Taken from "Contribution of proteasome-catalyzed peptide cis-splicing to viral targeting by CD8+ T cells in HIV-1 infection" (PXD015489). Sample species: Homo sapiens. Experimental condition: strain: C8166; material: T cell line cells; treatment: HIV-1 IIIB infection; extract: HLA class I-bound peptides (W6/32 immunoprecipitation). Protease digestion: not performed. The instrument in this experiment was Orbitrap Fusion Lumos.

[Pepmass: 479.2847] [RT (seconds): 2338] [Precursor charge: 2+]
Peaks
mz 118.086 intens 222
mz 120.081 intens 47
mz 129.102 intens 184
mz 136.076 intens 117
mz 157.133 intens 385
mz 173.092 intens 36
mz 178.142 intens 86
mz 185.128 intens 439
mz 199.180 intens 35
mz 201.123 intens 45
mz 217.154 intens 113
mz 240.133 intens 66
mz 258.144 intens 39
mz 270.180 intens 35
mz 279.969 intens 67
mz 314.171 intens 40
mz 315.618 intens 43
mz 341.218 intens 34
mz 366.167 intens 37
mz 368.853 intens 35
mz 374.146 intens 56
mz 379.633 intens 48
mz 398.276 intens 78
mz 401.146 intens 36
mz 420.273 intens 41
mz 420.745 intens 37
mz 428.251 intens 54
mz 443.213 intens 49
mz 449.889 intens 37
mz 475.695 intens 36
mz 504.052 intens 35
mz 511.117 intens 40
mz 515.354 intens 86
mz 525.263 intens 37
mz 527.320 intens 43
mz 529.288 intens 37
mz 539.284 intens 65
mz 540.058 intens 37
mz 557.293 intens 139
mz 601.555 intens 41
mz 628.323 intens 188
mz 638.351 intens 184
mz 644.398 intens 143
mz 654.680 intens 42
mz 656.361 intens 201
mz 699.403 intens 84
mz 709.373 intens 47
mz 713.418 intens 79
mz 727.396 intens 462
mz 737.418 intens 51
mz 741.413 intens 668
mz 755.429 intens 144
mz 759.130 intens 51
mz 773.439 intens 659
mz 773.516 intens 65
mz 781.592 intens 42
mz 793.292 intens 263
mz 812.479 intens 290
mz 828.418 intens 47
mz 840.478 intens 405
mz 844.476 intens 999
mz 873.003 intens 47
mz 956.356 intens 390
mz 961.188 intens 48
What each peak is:
118.09	y1 +V
217.15	y2 +V
515.35	y5 +KGL
644.40	y6 +E
773.44	y7 +E
844.48	y8 +A
185.13	b2 +IA
314.17	b3 +E
443.21	b4 +E
628.32	b6 +KG
741.41	b7 +L
840.48	b8 +V
420.75	b8^2
755.43	y7-18
157.13	a2
713.42	a7
240.13	internal-EK-18
258.14	internal-EK
270.18	internal-GLV
398.28	internal-KGLV
428.25	internal-EKGL
Candidate sequences: {"IAEEKGLVV": "99%"}
PTMs: none | Molecular formula: C43H76N10O14 | Error: +0.6 ppm | Protein's organism: Homo sapiens | Stretches of unproven order: K5-G6